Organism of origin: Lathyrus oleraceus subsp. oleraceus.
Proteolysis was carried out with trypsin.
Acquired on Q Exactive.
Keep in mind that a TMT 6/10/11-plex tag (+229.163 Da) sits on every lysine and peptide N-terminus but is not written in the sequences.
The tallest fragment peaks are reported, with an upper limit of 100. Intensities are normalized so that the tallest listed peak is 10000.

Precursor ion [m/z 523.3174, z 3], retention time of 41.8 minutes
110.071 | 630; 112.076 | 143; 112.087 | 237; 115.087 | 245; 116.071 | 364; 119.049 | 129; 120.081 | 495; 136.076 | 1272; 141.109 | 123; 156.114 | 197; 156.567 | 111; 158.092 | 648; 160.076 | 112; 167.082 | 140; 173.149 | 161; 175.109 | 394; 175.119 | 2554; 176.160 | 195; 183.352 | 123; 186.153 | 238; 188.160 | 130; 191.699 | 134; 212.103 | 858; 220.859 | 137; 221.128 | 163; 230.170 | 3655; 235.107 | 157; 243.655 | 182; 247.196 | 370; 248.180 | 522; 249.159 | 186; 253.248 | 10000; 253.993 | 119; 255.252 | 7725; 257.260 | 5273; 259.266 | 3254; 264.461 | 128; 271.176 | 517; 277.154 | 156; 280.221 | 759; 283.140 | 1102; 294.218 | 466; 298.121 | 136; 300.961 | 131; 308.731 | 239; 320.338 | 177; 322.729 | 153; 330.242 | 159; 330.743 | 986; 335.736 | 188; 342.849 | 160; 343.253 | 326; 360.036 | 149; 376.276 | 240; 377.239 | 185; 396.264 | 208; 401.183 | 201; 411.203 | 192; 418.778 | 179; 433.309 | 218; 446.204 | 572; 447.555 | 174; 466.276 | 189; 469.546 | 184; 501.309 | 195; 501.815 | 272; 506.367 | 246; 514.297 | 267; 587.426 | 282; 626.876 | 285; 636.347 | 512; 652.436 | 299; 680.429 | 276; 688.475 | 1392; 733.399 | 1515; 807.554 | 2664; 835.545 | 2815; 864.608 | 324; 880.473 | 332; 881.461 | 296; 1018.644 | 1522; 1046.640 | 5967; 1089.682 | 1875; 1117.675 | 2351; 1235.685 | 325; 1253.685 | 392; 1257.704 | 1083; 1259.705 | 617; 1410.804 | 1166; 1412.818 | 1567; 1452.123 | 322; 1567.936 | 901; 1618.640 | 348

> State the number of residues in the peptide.
9 amino acid residues.

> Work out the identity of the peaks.
175.119  y1 +R
636.347  y5
733.399  y6 +P
880.473  y7 +F
587.426  b1 +K
294.218  b1^2
688.475  b2 +T
835.545  b3 +F
1046.640  b5 +PN
1117.675  b6 +A
158.092  y1-NH3
271.176  y2-NH3
335.736  b2-H2O^2
807.554  a3
1018.644  a5
1089.682  a6
1567.936  prec
283.140  internal-PNA
446.204  internal-PNAY
112.087  R-NH3 immonium
120.081  F immonium
136.076  Y immonium
230.170  tag ion

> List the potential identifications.
KTFPNAYIR, probability 99%

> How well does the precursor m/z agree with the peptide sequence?
Calc. m/z 523.3169, error +1.0 ppm.